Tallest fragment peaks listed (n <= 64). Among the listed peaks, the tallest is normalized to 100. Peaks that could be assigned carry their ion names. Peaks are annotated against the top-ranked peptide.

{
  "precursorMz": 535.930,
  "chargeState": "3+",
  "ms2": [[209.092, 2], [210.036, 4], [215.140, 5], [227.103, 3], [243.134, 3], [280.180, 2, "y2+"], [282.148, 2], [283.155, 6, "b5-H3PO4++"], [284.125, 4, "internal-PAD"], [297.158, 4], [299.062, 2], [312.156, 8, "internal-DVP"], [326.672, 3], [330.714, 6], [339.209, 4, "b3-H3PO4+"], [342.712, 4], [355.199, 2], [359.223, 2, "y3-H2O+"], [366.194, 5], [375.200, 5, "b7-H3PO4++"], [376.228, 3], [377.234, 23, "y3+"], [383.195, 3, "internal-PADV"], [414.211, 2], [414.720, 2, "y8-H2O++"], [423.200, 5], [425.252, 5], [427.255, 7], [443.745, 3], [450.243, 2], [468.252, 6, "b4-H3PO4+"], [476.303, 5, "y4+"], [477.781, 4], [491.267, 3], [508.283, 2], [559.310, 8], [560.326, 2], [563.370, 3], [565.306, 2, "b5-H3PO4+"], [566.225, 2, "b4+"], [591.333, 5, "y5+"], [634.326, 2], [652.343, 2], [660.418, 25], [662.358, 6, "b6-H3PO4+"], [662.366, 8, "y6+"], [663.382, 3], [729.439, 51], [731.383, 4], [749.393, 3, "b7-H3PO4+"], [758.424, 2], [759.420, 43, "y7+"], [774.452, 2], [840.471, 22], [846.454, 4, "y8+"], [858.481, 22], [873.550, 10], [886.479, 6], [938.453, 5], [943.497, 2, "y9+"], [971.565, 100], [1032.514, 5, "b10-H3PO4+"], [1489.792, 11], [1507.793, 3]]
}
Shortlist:
  S(ph)HK(+4)EPPSPADVPEK(+4), 99%
Mods: phosphorylation on S1, a SILAC label on K3 and a SILAC label on K14 | Chemical formula: C66H97[2H]8N18O26P | Theoretical neutral mass: 1604.7687 Da

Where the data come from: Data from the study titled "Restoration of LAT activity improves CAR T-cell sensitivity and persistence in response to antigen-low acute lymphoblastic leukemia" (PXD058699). Organism(s): Homo sapiens. The study asks why CD22BBz CAR T-cells respond poorly to antigen-low leukemia, using SILAC phosphoproteomics. CD22BBz CAR Jurkat cells were co-incubated for 15 minutes with NALM6 cells expressing wild-type or low CD22. Heavy and light CAR-Jurkat cells were mixed per replicate, with label-flip in two of four replicates. Digestion: trypsin. The spectra were recorded on Q Exactive HF-X. Peaks come from MaxQuant's processed lists, in which most multiply charged fragments are given as 1+.